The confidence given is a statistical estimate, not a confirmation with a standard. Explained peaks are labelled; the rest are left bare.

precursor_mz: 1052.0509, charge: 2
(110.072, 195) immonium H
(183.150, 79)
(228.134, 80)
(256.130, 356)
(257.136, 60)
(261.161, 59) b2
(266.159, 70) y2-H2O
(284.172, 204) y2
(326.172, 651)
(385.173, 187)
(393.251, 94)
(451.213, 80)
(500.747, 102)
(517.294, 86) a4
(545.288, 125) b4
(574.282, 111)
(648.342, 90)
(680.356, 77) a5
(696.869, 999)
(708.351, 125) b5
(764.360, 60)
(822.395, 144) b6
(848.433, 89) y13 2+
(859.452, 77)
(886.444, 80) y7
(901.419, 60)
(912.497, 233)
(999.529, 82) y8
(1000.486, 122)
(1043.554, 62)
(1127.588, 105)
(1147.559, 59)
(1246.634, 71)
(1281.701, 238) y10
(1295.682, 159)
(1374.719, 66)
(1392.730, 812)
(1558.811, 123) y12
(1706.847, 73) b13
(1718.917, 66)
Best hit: LFFHYNPK[Carbamidomethyl]LC[Carbamidomethyl]LSEIHK
Match confidence: moderate, 75%
Other candidates: other (very weak, 25%)
Neutral mass: 2102.087 Da

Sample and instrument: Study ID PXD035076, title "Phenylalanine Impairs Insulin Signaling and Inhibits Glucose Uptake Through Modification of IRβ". This sample is of Homo sapiens origin. The sample: strain: HepG2; material: cells; genotype: ectopic expression of FLAG-tagged insulin receptor; extract: anti-FLAG immunoprecipitation of insulin receptor, on-bead trypsin digest. Cleavage enzyme: trypsin. MS instrument: Orbitrap Fusion Lumos | fragmentation: HCD.